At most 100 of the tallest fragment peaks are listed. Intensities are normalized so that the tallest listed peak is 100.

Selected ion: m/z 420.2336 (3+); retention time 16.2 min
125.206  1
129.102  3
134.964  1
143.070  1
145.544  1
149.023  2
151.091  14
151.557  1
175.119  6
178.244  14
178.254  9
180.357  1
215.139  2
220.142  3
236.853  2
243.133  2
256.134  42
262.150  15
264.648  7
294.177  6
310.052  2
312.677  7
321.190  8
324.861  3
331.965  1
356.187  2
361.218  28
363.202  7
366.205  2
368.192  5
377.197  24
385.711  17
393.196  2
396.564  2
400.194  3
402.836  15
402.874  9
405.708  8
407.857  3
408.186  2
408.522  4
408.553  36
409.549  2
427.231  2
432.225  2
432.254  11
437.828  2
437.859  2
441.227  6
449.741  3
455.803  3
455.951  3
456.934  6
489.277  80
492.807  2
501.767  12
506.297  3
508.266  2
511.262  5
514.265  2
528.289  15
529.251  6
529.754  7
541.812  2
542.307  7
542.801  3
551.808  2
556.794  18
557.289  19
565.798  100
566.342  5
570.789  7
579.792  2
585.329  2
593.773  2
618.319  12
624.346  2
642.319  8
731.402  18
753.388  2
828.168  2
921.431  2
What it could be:
1) KQRDLEGAVSR (99%)
Modified residues: none
Elemental formula: C51H91N19O18
Calculated mass: 1257.6789 Da
Mass error: +0.0 ppm
Explained intensity: 67%
Backbone bonds with an ion: 9 of 10
Species: Homo sapiens
Observed mass: 1257.679 Da
Order not fixed by the main ion series: R3-D4
Explained peaks: 175.119: y1; 215.139: LE-CO internal; 243.133: LE internal; 256.134: b4-NH3++; 262.150: y2; 264.648: b4++; 312.677: b5-NH3++; 321.190: b5++; 361.218: y3; 366.205: y7++; 377.197: b6-NH3++; 385.711: b6++; 400.194: QRD internal; 405.708: b7-NH3++; 432.254: y4; 441.227: b8-NH3++; 449.741: b8++; 489.277: y5; 501.767: y9++; 511.262: b4-NH3; 514.265: RDLE internal; 528.289: b4; 556.794: y10-H2O++; 557.289: y10-NH3++; 565.798: y10++; 618.319: y6; 624.346: b5-NH3; 731.402: y7; 753.388: b6-NH3

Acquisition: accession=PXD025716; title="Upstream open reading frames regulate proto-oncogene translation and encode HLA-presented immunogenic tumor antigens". Source species: Homo sapiens. Sample details: material: CD34-enriched hematopoietic progenitor cells from mobilized blood; clinical group: benign (no hematological malignancy); extract: HLA class I peptides (W6/32 immunoaffinity); method: nano-LC-MS/MS, Orbitrap Fusion Lumos, CID, positive. The analysis was done without digesting the sample with a protease. Frag. method: CID.